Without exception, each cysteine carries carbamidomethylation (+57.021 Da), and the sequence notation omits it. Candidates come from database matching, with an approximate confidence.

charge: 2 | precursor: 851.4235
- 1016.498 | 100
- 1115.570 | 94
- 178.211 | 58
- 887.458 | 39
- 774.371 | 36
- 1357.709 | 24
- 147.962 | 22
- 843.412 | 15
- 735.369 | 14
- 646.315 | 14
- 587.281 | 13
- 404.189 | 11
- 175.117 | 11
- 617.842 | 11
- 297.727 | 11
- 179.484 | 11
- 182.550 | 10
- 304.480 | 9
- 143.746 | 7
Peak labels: 1016.498 is y8; 1115.570 is y9; 887.458 is y7; 774.371 is y6; 1357.709 is y10; 735.369 is y11-NH3^2+; 646.315 is y5; 587.281 is b4; 404.189 is y3; 175.117 is y1
Top candidate: TNEK[GG]VELQELNDR - very high
Elemental formula: C69H116N22O28 | Calculated mass: 1700.8329 Da | Precursor error: -0.3 ppm | Cleavages seen: 8 of 12 | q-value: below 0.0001 | Observed mass: 1700.832 Da | Order not fixed by the main ion series: T1-E3, E9-L10, N11-D12

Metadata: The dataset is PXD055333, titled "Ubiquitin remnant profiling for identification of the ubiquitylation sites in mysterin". The sample originates from Homo sapiens. Sample details: strain: HEK293T; material: cells; genotype: mysterin wild type overexpression; extract: K-ε-GG ubiquitin remnant peptide enrichment. Digestion enzyme: trypsin. Which instrument and fragmentation? Orbitrap Fusion Lumos and HCD.